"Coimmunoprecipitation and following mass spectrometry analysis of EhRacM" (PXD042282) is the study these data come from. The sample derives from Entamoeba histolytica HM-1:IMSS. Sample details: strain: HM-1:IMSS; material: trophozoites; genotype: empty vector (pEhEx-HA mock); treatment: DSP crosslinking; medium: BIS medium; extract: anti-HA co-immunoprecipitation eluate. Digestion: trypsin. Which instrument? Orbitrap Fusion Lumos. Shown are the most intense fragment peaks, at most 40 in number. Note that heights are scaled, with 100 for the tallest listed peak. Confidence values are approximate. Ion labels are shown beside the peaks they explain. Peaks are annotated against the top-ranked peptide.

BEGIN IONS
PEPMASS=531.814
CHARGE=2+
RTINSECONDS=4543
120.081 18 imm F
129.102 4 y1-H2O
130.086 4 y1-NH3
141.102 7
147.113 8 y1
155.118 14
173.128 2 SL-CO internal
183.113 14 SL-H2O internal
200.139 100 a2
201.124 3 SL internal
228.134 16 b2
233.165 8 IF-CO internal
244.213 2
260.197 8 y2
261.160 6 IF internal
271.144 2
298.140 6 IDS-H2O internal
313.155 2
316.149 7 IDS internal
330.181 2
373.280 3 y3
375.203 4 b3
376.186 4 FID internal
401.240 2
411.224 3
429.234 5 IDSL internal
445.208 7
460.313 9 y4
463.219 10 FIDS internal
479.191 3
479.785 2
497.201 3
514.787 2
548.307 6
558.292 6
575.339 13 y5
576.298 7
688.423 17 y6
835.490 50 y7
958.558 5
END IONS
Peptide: NIFIDSLIK (0.99)
Modified residues: none
Monoisotopic mass: 1061.6121 Da
Intensity explained: 81%
Backbone bonds with an ion: 7 of 8
Protein match: BRO1 domain-containing protein (EHI_167710, C4M7Z2)
Taxon: Entamoeba histolytica
Order taken from the database: N1-I2